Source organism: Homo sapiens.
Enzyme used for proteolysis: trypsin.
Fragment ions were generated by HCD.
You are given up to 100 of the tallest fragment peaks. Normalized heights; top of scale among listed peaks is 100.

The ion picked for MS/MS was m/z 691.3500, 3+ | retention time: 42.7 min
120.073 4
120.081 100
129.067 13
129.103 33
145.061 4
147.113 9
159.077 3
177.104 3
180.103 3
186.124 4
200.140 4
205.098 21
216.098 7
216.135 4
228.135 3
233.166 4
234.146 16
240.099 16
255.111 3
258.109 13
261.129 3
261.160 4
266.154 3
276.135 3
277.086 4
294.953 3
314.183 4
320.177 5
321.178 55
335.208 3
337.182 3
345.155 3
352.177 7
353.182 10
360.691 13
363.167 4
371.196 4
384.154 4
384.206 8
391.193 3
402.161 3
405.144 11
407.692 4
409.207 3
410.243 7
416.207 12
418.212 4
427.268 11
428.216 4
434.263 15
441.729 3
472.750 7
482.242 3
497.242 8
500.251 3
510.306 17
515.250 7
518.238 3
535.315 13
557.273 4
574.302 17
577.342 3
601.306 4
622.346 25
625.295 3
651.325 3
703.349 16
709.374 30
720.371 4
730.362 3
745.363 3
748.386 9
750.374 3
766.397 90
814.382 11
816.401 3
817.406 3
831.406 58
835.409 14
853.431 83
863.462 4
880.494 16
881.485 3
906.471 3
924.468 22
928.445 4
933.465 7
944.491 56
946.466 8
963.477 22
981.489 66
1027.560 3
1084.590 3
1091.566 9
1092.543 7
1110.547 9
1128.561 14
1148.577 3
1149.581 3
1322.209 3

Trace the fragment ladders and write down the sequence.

With a charge of 3+, the precursor at m/z 691.3500 amounts to 2071.028 Da as a neutral molecule.

y ions: C-terminus first, starting mass water plus a proton (19.018):
y1 147.113: +128.095 = K
y2 234.146: +87.033 = S
y3 321.178: +87.032 = S
y4 434.263: +113.085 = L/I
y5 535.315: +101.052 = T
y6 622.346: +87.031 = S
y7 709.374: +87.028 = S
y8 766.397: +57.023 = G
y9 853.431: +87.034 = S
y10 924.468: +71.037 = A
y11 981.489: +57.021 = G
y12 1128.561: +147.072 = F
MH+ minus the last y ion: 943.47 = an unread stretch

Stepping through the b ions from the N-terminus, beginning from a proton (1.007):
b2 200.140: +199.133 = tentatively A + K, order unknown
b3 314.183: +114.043 = N
b4 427.268: +113.085 = L/I
b5 574.302: +147.034 = M(+15.99)
b6 703.349: +129.047 = E
b7 831.406: +128.057 = Q
b8 944.491: +113.085 = L/I
b9 1091.566: +147.075 = F
b10 1148.577: +57.011 = G

That gives [199.133]NLM[Oxidation]EQLFGASGSSTLSSK; these steps do not settle the rest. Any L could be I.

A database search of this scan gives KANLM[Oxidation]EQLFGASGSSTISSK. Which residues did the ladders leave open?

KA accounts for the 199.133 gap (calc. 199.132).
Calculated mass 2071.026 Da; observed 2071.028 Da.

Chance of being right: 0.99
Identified fragments:
120.081 Imm-F
129.067 int. GA
129.103 y1-H2O
145.061 int. SG
147.113 y1
159.077 int. AS
177.104 int. FG-CO
200.140 b2
205.098 int. FG
216.098 int. GAS
216.135 y2-H2O
228.135 int. NL
233.166 int. LF-CO
234.146 y2
240.099 int. EQ-H2O
258.109 int. EQ
261.129 int. LM[Oxidation]
261.160 int. LF
276.135 int. FGA
277.086 int. M[Oxidation]E
314.183 b3
321.178 y3
352.177 b6(2+)
353.182 int. EQL-H2O
363.167 int. FGAS
371.196 int. EQL
405.144 int. M[Oxidation]EQ
407.692 b7-NH3(2+)
410.243 b4-NH3
416.207 b7(2+)
418.212 y9-H2O(2+)
427.268 b4
434.263 y4
472.750 b8(2+)
482.242 y11-H2O(2+)
510.306 b5-CH4SO
535.315 y5
557.273 b5-NH3
574.302 b5
601.306 b11-H2O(2+)
622.346 y6
703.349 b6
709.374 y7
748.386 y8-H2O
766.397 y8
814.382 b7-NH3
831.406 b7
853.431 y9
880.494 b8-CH4SO
924.468 y10
928.445 y18-NH3(2+)
944.491 b8
963.477 b19(2+)
981.489 y11
1027.560 b9-CH4SO
1084.590 b10-CH4SO
1091.566 b9
1110.547 y12-H2O
1128.561 y12
1148.577 b10
1149.581 b10+i